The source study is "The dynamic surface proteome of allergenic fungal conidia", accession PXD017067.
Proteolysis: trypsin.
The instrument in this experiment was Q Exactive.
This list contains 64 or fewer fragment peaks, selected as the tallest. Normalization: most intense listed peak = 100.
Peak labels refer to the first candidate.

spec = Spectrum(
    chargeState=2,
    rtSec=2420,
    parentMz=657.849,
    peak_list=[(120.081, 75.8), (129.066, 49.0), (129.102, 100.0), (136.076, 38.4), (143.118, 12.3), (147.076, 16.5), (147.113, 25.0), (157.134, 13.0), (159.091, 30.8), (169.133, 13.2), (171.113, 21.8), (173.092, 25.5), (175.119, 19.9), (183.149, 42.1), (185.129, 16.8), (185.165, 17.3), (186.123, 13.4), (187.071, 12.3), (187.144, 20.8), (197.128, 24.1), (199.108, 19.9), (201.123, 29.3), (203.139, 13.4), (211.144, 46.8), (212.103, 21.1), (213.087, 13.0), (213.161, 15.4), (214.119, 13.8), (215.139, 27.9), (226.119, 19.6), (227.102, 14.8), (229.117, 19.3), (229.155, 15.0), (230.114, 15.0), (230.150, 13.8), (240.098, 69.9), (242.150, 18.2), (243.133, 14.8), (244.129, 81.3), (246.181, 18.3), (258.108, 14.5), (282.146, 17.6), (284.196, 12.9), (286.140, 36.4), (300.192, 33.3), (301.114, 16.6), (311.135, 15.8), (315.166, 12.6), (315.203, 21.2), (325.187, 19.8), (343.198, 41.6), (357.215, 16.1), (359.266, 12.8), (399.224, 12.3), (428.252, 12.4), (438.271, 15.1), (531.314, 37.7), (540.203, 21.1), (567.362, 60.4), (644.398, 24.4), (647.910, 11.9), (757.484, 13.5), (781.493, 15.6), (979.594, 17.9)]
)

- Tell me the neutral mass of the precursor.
  From (m/z − 1.00728) × 2 we get 1313.683 Da.

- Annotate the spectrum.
  m/z 147.113: y1 +K
m/z 246.181: y2 +V
m/z 359.266: y3 +I
m/z 531.314: y5 +GD
m/z 644.398: y6 +L
m/z 757.484: y7 +L
m/z 258.108: b2 +EQ
m/z 129.102: y1-H2O
m/z 229.155: y2-NH3
m/z 240.098: b2-H2O
m/z 311.135: b3-H2O
m/z 540.203: b5-H2O
m/z 230.114: a2

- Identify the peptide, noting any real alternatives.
  EQANDLLGDIVK - almost certain

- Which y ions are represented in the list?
  y1, y2, y3, y5, y6 and y7.

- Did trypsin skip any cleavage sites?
  Zero missed sites.

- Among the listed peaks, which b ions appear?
  b2.

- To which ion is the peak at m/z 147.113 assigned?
  The signal at m/z 147.113 is annotated y1: the last residue (K), charge 1+.